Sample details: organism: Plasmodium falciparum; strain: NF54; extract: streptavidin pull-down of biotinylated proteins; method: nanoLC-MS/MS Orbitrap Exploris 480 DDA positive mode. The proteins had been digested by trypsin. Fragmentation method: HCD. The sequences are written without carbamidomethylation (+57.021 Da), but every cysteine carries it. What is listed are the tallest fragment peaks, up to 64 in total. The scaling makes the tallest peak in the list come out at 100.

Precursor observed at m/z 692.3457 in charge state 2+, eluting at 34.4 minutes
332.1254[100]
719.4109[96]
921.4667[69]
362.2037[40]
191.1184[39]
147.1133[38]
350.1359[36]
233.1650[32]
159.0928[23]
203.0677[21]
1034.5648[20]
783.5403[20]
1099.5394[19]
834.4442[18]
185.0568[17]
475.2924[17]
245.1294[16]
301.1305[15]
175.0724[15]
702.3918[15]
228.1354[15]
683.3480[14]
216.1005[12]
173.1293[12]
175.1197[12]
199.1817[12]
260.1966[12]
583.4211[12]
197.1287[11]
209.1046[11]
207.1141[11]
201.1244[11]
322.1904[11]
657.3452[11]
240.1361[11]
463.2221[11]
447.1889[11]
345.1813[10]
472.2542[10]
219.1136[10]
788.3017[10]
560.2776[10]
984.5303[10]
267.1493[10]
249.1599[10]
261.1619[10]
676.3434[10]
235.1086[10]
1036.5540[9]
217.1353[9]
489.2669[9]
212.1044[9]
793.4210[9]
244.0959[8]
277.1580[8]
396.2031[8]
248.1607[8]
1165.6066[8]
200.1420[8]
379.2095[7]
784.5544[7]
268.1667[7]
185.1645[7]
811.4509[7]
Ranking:
- DSFISDPFINTK | 0.99
Chemical formula: C63H94N14O21
Peak identities:
mz,ion
147.1133,y1
173.1293,int IS-CO
175.0724,a2
185.0568,b2-H2O
200.1420,int IN-CO
201.1244,int IS
203.0677,b2
207.1141,int SF-CO
216.1005,int NT
217.1353,int PF-CO
228.1354,int IN
233.1650,int FI-CO
235.1086,int SF
245.1294,int PF
248.1607,y2
261.1619,int FI
332.1254,b3-H2O
345.1813,y3-NH3
350.1359,b3
362.2037,y3
447.1889,int SDPF
463.2221,b4
472.2542,int PFIN
475.2924,y4
683.3480,prec-H2O++
702.3918,y6-NH3
719.4109,y6
834.4442,y7
921.4667,y8
1034.5648,y9